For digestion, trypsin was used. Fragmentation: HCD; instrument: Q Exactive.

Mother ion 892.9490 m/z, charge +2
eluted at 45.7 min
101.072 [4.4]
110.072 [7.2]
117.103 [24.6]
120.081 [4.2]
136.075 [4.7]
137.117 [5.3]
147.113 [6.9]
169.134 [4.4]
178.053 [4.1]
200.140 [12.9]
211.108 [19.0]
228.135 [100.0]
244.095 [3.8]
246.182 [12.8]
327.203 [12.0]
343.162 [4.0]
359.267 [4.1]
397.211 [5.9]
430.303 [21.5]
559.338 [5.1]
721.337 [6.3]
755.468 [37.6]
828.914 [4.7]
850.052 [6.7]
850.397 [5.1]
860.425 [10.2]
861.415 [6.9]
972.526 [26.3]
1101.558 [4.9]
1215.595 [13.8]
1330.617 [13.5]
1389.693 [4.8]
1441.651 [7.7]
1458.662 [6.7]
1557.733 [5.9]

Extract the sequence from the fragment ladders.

Precursor: m/z 892.9490; charge: 2+; neutral mass: 1783.883 Da.

The y series goes from the C-terminus, and its starting value is water plus a proton (19.018):
y1 147.113: +128.095 = K
y2 246.182: +99.069 = V
y3 359.267: +113.085 = L/I
y4 430.303: +71.036 = A
y5 559.338: +129.035 = E
y7 755.468: +196.130 = possibly P + V
y9 972.526: +217.058 = possibly C(+57.02) + G
y10 1101.558: +129.032 = E
y11 1215.595: +114.037 = N
y12 1330.617: +115.022 = D
y13 1458.662: +128.045 = Q
y14 1557.733: +99.071 = V
MH+ minus the last y ion: 227.16 = possibly A + R, or K + V

Stepping through the b ions from the N-terminus, beginning from a proton (1.007):
b2 228.135: +227.128 = possibly A + R, or L/I + N, or Q + V
b3 327.203: +99.068 = V

Result: {227.128}VQDNE{217.058}{196.130}EALVK, incomplete where a mass is shown. L = Leu or Ile.

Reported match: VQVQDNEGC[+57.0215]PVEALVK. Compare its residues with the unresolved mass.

227.128 = VQ (calculated 227.127)
217.058 = GC[+57.0215] (calculated 217.052)
196.130 = PV (calculated 196.121)
Whole peptide: calculated 1783.877 Da, measured 1783.883.

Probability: 0.99
Ions assigned: 147.113 [y1+] | 246.182 [y2+] | 359.267 [y3+] | 430.303 [y4+] | 559.338 [y5+] | 755.468 [y7+] | 972.526 [y9+] | 1101.558 [y10+] | 1215.595 [y11+] | 1330.617 [y12+] | 1458.662 [y13+] | 1557.733 [y14+] | 228.135 [b2+] | 327.203 [b3+] | 1441.651 [y13-NH3+] | 721.337 [y13-NH3++] | 211.108 [b2-NH3+] | 200.140 [a2+] | 244.095 [int QD] | 343.162 [int VQD] | 397.211 [int PVEA] | 101.072 [immonium Q]